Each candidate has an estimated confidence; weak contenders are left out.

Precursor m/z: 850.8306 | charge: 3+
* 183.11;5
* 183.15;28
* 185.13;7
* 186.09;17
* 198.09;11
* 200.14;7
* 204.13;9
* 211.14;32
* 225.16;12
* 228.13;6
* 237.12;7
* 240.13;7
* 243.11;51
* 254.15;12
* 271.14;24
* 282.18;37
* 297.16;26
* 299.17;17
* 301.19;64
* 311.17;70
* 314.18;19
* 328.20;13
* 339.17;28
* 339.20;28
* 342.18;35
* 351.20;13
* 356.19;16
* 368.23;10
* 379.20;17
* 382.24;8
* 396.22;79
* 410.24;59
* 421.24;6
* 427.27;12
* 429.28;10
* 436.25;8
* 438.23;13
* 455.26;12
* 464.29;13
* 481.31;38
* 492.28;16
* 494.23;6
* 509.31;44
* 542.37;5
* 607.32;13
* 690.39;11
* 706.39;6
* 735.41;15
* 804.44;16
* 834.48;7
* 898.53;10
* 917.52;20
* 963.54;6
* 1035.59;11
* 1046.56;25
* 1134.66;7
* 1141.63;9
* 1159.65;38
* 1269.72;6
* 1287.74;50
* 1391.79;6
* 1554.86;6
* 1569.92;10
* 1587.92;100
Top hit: VGNALPLANIPVGTVVHNIELKPGK 0.99
Modifications: none
Monoisotopic mass: 2549.4693 Da
Intensity explained: 46%
Backbone bonds with an ion: 12 of 24
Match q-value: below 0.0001
Protein match: Large ribosomal subunit protein uL2 (rplB, A0A0B6AN09)
Position in protein: 126-150
Organism: Priestia megaterium
Residues the ladder does not order: V1-N3, P6-I10, P11-V12, G13-V15, N18-E20, G24-K25
Explained peaks: 1587.92 (y15); 396.22 (int(NALP)); 301.19 (y3); 243.11 (int(GNA)); 509.31 (int(PLANI)); 282.18 (int(ALP)); 342.18 (b4); 271.14 (b3); 314.18 (a4); 299.17 (int(NAL)); 356.19 (int(GNAL)); 438.23 (b5-NH3); 427.27 (a5); 254.15 (int(PVG)); 455.26 (b5); 1035.59 (y9); 898.53 (y8); 429.28 (y4); 1569.92 (y15-H2O); 204.13 (y2); 1134.66 (y10); 1391.79 (y13); 494.23 (int(HNIE)); 542.37 (y5)

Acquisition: The material is from Priestia megaterium NBRC 15308 = ATCC 14581. Experimental condition: strain: NBRC 15308 (ATCC 14581). Protease for the digest: trypsin. The instrument was Q Exactive.